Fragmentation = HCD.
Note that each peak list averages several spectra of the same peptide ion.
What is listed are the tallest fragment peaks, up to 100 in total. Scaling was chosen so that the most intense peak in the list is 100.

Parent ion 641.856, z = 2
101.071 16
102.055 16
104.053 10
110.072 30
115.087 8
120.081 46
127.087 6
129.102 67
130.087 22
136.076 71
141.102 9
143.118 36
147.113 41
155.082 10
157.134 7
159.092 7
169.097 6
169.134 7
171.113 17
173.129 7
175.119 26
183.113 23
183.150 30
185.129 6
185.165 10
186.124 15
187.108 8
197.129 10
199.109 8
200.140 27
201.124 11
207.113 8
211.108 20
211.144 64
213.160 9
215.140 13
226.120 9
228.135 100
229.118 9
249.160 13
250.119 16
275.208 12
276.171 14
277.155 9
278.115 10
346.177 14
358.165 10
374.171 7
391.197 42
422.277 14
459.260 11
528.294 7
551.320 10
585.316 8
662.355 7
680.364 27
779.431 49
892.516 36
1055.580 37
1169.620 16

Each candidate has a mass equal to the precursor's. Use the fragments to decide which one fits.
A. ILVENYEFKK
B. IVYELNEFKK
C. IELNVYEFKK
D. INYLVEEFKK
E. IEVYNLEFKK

(D)
Number of matched b and y ions: 6 for A, 7 for B, 6 for C, 13 for D and 6 for E.

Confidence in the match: 99%
Peaks accounted for: 147.113 y1, 275.208 y2, 422.277 y3, 551.320 y4, 680.364 y5, 779.431 y6, 892.516 y7, 1055.580 y8, 528.294 y8 2+, 1169.620 y9, 585.316 y9 2+, 228.135 b2, 391.197 b3, 129.102 y1-H2O, 130.087 y1-NH3, 662.355 y5-H2O, 211.108 b2-NH3, 374.171 b3-NH3, 200.140 a2, 185.165 int LV-CO, 201.124 int VE-CO, 213.160 int LV, 229.118 int VE, 249.160 int YL-CO, 250.119 int NY-CO, 276.171 int FK, 277.155 int YL, 278.115 int NY, 358.165 int VEE, 102.055 immonium E, 120.081 immonium F, 136.076 immonium Y